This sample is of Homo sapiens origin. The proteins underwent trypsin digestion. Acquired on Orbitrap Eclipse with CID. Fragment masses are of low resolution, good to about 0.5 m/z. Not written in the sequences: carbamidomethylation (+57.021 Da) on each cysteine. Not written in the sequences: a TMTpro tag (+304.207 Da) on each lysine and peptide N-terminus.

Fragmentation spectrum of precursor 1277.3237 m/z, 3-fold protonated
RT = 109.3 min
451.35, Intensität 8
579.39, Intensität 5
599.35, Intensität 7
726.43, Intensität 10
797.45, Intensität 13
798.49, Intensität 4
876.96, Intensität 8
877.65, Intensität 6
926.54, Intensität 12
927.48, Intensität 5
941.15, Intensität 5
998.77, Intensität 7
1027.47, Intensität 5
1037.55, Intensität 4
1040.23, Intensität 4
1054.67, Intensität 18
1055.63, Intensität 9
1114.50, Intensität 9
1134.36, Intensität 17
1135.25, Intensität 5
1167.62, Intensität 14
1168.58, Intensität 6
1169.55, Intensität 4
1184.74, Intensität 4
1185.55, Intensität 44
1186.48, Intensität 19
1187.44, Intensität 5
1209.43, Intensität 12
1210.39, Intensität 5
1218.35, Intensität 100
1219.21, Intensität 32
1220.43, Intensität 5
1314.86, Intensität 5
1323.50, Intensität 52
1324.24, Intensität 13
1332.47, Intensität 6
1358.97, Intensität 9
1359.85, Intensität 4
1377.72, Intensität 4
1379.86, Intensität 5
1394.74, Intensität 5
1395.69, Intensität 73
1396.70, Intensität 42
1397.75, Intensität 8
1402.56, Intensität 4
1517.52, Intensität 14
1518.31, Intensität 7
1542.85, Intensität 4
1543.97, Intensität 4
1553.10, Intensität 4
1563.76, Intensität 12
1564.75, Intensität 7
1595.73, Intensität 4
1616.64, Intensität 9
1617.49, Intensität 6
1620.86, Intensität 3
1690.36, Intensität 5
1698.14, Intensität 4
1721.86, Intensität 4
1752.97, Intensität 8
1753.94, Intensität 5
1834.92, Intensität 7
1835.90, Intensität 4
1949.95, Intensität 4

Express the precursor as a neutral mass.
Evaluating 3 × (m/z − 1.00728) gives 3828.949 Da.

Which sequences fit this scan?
MYPTDDSAPLPAGTLDQPLFEVIQEAM[Oxidation]QK (confidence 99%)

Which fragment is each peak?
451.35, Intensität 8 y1
579.39, Intensität 5 y2
599.35, Intensität 7 b2
726.43, Intensität 10 y3
797.45, Intensität 13 y4 or b4
798.49, Intensität 4 unassigned
876.96, Intensität 8 y12^2+
877.65, Intensität 6 unassigned
926.54, Intensität 12 y5
927.48, Intensität 5 y5 isotope
941.15, Intensität 5 y13^2+
998.77, Intensität 7 y14^2+
1027.47, Intensität 5 b6
1037.55, Intensität 4 y6-NH3
1040.23, Intensität 4 unassigned
1054.67, Intensität 18 y6
1055.63, Intensität 9 y6 isotope
1114.50, Intensität 9 b7
1134.36, Intensität 17 y17^2+
1135.25, Intensität 5 unassigned
1167.62, Intensität 14 y7
1168.58, Intensität 6 y7 isotope
1169.55, Intensität 4 unassigned
1184.74, Intensität 4 unassigned
1185.55, Intensität 44 b8
1186.48, Intensität 19 b8 isotope
1187.44, Intensität 5 unassigned
1209.43, Intensität 12 y19-H2O^2+ or b20-H2O^2+
1210.39, Intensität 5 unassigned
1218.35, Intensität 100 y19^2+ or b20^2+
1219.21, Intensität 32 unassigned
1220.43, Intensität 5 unassigned
1314.86, Intensität 5 unassigned
1323.50, Intensität 52 y21^2+
1324.24, Intensität 13 unassigned
1332.47, Intensität 6 unassigned
1358.97, Intensität 9 y22^2+
1359.85, Intensität 4 unassigned
1377.72, Intensität 4 unassigned
1379.86, Intensität 5 b23-H2O^2+
1394.74, Intensität 5 unassigned
1395.69, Intensität 73 b10 or y9
1396.70, Intensität 42 unassigned
1397.75, Intensität 8 unassigned
1402.56, Intensität 4 y23^2+
1517.52, Intensität 14 y25^2+ or b25^2+
1518.31, Intensität 7 unassigned
1542.85, Intensität 4 y10
1543.97, Intensität 4 b26-H2O^2+
1553.10, Intensität 4 unassigned
1563.76, Intensität 12 b12
1564.75, Intensität 7 b12 isotope
1595.73, Intensität 4 unassigned
1616.64, Intensität 9 y27^2+
1617.49, Intensität 6 unassigned
1620.86, Intensität 3 b13
1690.36, Intensität 5 b28^2+
1698.14, Intensität 4 y28^2+
1721.86, Intensität 4 b14
1752.97, Intensität 8 y12
1753.94, Intensität 5 y12 isotope
1834.92, Intensität 7 b15
1835.90, Intensität 4 b15 isotope
1949.95, Intensität 4 b16

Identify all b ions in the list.
b2, b6, b7, b8, b12, b13, b14, b15, b16 and b28.